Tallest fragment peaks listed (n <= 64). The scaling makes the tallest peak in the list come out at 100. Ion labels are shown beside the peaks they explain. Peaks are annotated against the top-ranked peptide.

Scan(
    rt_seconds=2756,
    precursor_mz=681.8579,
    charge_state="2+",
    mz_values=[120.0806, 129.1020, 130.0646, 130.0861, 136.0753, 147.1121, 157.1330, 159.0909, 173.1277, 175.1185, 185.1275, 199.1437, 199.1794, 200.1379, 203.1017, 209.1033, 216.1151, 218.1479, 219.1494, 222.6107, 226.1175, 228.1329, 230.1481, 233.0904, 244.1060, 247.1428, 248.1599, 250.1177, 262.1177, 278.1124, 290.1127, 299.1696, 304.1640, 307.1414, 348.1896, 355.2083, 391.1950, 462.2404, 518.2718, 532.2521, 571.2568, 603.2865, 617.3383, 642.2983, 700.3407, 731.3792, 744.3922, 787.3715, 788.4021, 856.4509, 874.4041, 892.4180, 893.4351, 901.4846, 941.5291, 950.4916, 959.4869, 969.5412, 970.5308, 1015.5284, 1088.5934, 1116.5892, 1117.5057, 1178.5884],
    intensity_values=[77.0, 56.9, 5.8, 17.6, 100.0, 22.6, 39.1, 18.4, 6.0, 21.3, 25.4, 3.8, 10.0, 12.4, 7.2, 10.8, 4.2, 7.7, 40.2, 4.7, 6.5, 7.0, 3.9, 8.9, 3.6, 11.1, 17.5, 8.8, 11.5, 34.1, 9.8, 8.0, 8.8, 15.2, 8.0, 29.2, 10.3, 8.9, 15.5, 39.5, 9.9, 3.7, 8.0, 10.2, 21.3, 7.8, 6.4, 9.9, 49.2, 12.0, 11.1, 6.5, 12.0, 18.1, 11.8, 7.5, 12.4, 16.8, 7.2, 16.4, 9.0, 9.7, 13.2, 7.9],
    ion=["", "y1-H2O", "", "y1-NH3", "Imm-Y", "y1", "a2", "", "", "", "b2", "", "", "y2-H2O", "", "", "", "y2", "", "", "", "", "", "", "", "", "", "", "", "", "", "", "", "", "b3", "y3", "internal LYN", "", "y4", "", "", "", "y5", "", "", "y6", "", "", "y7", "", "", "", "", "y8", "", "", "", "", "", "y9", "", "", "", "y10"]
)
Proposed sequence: ALYNLGNVYHAK
ID confidence: about even, 50%
Could also be: ALYNIGNVYHAK (about even, 50%)
Observed mass: 1361.701 Da

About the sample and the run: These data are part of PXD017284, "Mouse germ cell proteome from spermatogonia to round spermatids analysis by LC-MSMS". This sample is of Mus musculus origin. Experimental condition: material: male germ cells; fraction: fraction 5. Peptides were generated by digestion with trypsin. These are HCD spectra acquired on Q Exactive HF.